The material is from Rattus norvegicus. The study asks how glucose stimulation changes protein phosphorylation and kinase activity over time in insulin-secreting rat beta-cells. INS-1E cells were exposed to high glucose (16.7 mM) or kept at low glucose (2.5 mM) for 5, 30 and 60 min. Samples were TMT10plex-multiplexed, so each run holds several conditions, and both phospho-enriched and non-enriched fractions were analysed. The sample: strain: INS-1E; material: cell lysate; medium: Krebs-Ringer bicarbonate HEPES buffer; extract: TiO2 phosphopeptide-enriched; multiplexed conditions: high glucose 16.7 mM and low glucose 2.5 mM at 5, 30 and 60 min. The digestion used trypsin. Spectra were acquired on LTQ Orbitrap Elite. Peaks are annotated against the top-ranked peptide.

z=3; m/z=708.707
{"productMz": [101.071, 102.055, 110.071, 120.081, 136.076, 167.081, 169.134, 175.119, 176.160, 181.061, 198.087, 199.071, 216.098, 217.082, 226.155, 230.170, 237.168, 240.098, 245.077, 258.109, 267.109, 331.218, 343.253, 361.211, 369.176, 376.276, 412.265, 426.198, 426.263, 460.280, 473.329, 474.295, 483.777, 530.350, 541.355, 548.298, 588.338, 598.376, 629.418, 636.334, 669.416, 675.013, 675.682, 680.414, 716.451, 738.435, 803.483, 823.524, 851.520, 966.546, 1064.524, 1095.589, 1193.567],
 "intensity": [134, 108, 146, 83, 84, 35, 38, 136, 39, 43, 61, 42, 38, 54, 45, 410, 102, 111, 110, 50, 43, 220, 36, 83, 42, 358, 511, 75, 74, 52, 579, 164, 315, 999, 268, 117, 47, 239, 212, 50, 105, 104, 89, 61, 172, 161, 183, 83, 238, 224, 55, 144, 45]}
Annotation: [(376.276, "y1 +K[+229.1629]"), (473.329, "y2 +P"), (237.168, "y2²⁺"), (530.350, "y3 +G"), (629.418, "y4 +V"), (716.451, "y5 +S"), (803.483, "y6 +S"), (331.218, "b1 +[+229.1629]-T"), (541.355, "b3 +PL"), (598.376, "b4 +G"), (669.416, "b5 +A"), (1064.524, "b8 +S[+79.9663]LD"), (1193.567, "b9 +E"), (636.334, "y10-NH3²⁺"), (738.435, "b6-H3PO4"), (851.520, "b7-H3PO4"), (966.546, "b8-H3PO4"), (1095.589, "b9-H3PO4"), (198.087, "QS-H2O internal"), (216.098, "QS internal"), (217.082, "DE-CO internal"), (240.098, "EQ-H2O internal"), (245.077, "DE internal"), (258.109, "EQ internal"), (101.071, "imm(Q)"), (102.055, "imm(E)"), (230.170, "intact tag")]
Top candidate: [+229.1629]-TPLGAS[+79.9663]LDEQSSVGPK[+229.1629] [almost certain, 99%]
Elemental formula: C83[13C]8H153N20[15N]2O33P; Monoisotopic mass: 2123.0917 Da; Cleavages seen: 12 of 15; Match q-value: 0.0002; Source protein: Sperm specific antigen 2 (Predicted) (Itprid2, A6HML6); Measured neutral mass: 2123.099 Da; Order not shown by the fragments: P2-L3, S6-D8